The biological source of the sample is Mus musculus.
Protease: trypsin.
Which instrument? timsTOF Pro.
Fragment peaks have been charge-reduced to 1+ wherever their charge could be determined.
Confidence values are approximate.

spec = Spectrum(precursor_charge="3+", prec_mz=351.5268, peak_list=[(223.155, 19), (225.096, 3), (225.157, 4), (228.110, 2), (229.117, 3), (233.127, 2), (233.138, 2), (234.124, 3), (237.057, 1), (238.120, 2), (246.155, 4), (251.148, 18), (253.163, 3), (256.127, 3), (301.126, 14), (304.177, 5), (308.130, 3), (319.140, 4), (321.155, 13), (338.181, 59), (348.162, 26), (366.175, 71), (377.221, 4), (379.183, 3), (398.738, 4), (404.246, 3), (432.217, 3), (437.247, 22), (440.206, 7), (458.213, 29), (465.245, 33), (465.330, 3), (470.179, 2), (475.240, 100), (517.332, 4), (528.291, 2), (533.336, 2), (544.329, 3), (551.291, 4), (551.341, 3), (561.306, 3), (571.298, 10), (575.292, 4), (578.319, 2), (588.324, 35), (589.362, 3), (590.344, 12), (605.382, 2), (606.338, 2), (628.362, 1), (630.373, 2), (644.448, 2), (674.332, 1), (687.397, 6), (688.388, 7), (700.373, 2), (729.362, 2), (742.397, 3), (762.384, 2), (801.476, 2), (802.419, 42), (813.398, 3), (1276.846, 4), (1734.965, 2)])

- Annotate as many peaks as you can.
  475.240 [y3+], 366.175 [b3+], 338.181 [y2+], 802.419 [y6+], 588.324 [y4+], 465.245 [b4+], 458.213 [y3-NH3+], 348.162 [b3-H2O+], 437.247 [a4+], 223.155 [a2+], 251.148 [b2+], 301.126 [int(HY)], 321.155 [y2-NH3+], 571.298 [y4-NH3+], 687.397 [y5+], 229.117 [int(ID)], 233.138 [b2-H2O+], 233.127 [b4++], 238.120 [y3++]

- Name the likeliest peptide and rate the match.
  HIDVIHYR
Assignment confidence: 0.99

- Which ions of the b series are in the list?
  b2, b3 and b4.

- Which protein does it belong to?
  DNA replication licensing factor MCM4 (Mcm4, P49717), residues 414 to 421.

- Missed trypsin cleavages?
  No site was missed.